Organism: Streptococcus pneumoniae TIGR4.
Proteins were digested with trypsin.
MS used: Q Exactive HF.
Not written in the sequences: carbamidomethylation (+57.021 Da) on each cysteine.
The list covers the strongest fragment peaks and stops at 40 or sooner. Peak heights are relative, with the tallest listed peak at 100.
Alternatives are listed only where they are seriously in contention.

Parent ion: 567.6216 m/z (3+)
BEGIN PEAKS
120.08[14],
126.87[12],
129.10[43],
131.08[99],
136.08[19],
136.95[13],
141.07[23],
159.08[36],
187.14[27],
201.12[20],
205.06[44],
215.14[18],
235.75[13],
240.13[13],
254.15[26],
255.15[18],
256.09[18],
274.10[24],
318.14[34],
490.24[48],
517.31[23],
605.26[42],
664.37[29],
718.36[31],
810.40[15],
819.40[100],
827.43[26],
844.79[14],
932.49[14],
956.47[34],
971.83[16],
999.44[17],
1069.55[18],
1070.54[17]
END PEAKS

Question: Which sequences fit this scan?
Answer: SADGTVTIEYFNQKK, firm, 99%

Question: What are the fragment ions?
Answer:
  120.08 Imm-F
  129.10 y1-H2O
  131.08 a2
  136.08 Imm-Y
  141.07 b2-H2O
  159.08 b2
  256.09 b3-H2O
  274.10 b3
  517.31 y4
  664.37 y5
  810.40 y6-NH3
  827.43 y6
  956.47 y7
  1069.55 y8

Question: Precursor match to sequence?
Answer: Error +0.7 ppm vs. calculated m/z 567.6212.

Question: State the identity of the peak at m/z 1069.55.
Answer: At m/z 1069.55: y8, corresponding to the last 8 residues (IEYFNQKK), charge 1+.